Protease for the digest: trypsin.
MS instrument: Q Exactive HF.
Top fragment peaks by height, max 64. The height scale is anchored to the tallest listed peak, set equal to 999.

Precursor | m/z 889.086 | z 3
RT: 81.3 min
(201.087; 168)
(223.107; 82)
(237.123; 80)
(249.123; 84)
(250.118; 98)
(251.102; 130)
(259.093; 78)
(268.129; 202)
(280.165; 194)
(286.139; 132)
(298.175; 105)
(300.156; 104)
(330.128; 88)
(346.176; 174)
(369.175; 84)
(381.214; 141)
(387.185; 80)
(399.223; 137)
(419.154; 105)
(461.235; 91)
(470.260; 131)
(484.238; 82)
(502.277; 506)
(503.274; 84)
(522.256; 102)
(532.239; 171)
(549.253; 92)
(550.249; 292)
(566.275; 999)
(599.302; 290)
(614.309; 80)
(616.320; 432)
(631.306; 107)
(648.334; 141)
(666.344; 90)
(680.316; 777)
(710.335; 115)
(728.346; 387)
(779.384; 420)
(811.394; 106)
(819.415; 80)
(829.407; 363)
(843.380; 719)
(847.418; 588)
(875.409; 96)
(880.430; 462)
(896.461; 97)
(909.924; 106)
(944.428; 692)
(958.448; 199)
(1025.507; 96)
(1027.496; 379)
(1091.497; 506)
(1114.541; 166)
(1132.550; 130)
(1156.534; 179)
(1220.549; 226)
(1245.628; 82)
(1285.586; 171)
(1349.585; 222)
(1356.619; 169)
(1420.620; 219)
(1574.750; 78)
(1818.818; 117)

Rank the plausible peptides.
1. YSIGEPTVPSTIAEEFTYNPFM(+15.99)R | 99%

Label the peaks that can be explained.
{"internal AE": 201.087, "a2": 223.107, "internal FT": 249.123, "b2": 251.102, "internal EE": 259.093, "internal PST-H2O": 268.129, "internal PTV-H2O": 280.165, "internal PST": 286.139, "internal PTV": 298.175, "internal IGE": 300.156, "internal AEE": 330.128, "b3-H2O": 346.176, "internal SIGE": 387.185, "internal PSTI": 399.223, "internal PSTIA": 470.260, "y4-CH4SO": 502.277, "a5": 522.256, "b5-H2O": 532.239, "y4-NH3": 549.253, "b5": 550.249, "y4": 566.275, "internal PSTIAE": 599.302, "y5-CH4SO": 616.320, "y5": 680.316, "y6-CH4SO": 779.384, "b8-H2O": 829.407, "y6": 843.380, "b8": 847.418, "y7-CH4SO": 880.430, "y15 2+": 909.924, "y7": 944.428, "y8-CH4SO": 1027.496, "y8": 1091.497, "b11-H2O": 1114.541, "b11": 1132.550, "y9-CH4SO": 1156.534, "y9": 1220.549, "b12": 1245.628, "y10-CH4SO": 1285.586, "y10": 1349.585, "y11-CH4SO": 1356.619, "y11": 1420.620, "b15": 1574.750, "y15": 1818.818}

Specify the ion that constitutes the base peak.
The annotation at m/z 566.275 is y4, which stands for the last 4 residues (PFMR), charge 1+.

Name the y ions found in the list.
y4, y5, y6, y7, y8, y9, y10, y11 and y15.